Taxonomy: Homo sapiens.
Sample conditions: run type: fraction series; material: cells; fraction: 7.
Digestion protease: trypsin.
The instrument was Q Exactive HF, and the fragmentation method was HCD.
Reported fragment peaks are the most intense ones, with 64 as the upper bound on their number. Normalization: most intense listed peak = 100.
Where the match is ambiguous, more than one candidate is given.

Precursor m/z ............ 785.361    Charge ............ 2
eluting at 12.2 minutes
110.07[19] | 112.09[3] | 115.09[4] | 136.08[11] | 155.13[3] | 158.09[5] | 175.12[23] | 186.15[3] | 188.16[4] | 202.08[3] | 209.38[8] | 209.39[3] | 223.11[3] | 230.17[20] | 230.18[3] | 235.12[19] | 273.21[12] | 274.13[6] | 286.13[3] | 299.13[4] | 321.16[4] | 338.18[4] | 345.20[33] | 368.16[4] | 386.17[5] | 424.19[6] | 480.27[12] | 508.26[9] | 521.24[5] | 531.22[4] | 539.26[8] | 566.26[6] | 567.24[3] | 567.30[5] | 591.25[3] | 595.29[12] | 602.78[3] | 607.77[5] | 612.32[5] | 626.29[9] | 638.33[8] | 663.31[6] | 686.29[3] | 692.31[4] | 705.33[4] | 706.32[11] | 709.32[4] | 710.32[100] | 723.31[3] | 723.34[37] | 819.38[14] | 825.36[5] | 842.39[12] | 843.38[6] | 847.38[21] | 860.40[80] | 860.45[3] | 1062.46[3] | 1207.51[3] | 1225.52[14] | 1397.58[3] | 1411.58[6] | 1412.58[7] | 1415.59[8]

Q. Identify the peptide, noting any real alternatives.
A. (tmt)-DYSDHPSGGSYR, probability 99%

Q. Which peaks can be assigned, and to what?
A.
  110.07 imm. H
  112.09 imm. R-NH3
  136.08 imm. Y
  158.09 y(1)-NH3
  175.12 y(1)
  202.08 int(SGG)
  230.17 tag ion
  235.12 int(HP)
  299.13 int(PSGG)
  321.16 y(2)-NH3
  338.18 y(2)
  345.20 b(1)
  386.17 int(PSGGS)
  480.27 a(2)
  508.26 b(2)
  539.26 y(5)
  567.30 a(3)
  595.29 b(3)
  607.77 b(10)-H2O++
  626.29 y(6)
  692.31 b(4)-H2O
  705.33 y(7)-H2O
  706.32 y(7)-NH3
  710.32 b(4)
  723.34 y(7)
  819.38 a(5)
  842.39 y(8)-H2O
  843.38 y(8)-NH3
  847.38 b(5)
  860.40 y(8)
  1062.46 y(10)
  1207.51 y(11)-H2O
  1225.52 y(11)

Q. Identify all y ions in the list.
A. y1, y2, y5, y6, y7, y8, y10 and y11.